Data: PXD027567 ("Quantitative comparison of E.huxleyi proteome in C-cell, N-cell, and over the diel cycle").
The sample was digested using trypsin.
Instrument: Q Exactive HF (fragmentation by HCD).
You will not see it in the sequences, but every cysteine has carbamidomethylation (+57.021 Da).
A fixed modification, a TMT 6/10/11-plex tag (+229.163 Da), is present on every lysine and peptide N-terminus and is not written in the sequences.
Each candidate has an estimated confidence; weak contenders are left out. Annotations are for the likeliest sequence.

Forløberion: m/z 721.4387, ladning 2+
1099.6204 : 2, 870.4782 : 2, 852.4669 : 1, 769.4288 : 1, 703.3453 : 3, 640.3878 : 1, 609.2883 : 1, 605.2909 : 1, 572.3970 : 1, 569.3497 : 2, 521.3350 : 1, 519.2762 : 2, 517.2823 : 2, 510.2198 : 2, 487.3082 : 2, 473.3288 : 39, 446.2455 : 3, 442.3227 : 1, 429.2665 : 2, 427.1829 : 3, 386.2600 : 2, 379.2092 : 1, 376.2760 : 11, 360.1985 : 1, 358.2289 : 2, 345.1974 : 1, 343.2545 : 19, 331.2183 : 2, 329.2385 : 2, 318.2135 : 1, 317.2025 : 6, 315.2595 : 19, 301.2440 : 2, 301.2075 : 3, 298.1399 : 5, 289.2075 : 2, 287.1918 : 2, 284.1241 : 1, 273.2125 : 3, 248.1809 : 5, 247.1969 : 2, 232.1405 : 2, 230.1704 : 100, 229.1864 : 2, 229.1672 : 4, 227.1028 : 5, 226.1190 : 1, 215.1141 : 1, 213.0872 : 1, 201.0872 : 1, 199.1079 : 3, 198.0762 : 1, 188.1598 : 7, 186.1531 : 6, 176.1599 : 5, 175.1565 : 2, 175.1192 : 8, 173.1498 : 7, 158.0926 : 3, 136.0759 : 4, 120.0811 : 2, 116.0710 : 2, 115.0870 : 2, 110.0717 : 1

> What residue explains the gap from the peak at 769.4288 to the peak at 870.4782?
Gap of 101.0494 observed, consistent with residue mass 101.0477 for threonine (T).

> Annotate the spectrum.
- y1, 376.2760
- y2, 473.3288
- y3, 572.3970
- y8, 1099.6204
- b1, 343.2545
- b3, 569.3497
- b4, 640.3878
- b5, 769.4288
- b6, 870.4782
- b6-18, 852.4669
- a1, 315.2595
- int(PEA), 298.1399
- int(PEAE), 427.1829
- cleaved tag, 230.1704

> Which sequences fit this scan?
LPEAETVPK
Assignment confidence: 0.99

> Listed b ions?
b1, b3, b4, b5 and b6.

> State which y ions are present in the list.
y1, y2, y3 and y8.

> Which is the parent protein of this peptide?
TATA-binding protein interacting (TIP20) domain-containing protein (EMIHUDRAFT_462184, R1FV92), residues 3681 to 3689; the same sequence is also encoded elsewhere (other genes: 1).